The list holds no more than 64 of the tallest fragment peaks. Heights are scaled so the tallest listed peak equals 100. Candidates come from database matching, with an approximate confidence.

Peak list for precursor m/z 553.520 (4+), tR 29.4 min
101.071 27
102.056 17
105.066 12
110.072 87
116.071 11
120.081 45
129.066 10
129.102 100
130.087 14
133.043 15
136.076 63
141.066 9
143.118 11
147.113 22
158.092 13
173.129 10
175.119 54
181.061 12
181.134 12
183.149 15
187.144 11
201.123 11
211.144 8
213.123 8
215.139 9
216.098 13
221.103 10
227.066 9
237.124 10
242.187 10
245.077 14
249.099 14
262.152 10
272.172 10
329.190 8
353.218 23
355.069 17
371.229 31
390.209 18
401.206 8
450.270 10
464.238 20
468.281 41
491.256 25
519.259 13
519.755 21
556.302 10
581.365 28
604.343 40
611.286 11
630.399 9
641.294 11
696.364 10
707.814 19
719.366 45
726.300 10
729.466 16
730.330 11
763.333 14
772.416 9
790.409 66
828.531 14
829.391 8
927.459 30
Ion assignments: 175.119: y1 +R; 262.152: y2 +S; 390.209: y3 +Q; 491.256: y4 +T; 604.343: y5 +L; 719.366: y6 +D; 790.409: y7 +A; 927.459: y8 +H; 464.238: y8++; 707.814: y12++; 242.187: b2 +KL; 371.229: b3 +E; 468.281: b4 +P; 581.365: b5 +L; 158.092: y1-NH3; 237.124: y4-H2O++; 519.259: y9-H2O++; 519.755: y9-NH3++; 641.294: y11-H2O++; 763.333: y13-H2O++; 353.218: b3-H2O; 450.270: b4-H2O; 173.129: int LS-CO; 183.149: int PL-CO; 187.144: int LT-CO; 201.123: int LS; 211.144: int PL; 215.139: int LT; 216.098: int QS; 245.077: int Q[Deamidated]D; 401.206: int ADLT; 101.071: Q immonium; 102.056: E immonium; 110.072: H immonium
Assignment: KLEPLSQ[Deamidated]DEDQHADLTQSR 0.60; else KLEPLSQDEDQHADLTQSR picked at isotope +1 0.35
Either deamidation, or the instrument picked a heavier isotope.
Organism: Homo sapiens
Neutral mass: 2210.051 Da

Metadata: The material is from Homo sapiens. Recorded for this sample: material: primary fibroblasts; treatment: interleukin 1-beta; extract: cytoplasmic fraction; method: Q Exactive, data-dependent, label-free. Digested with trypsin. The fragmentation method was HCD.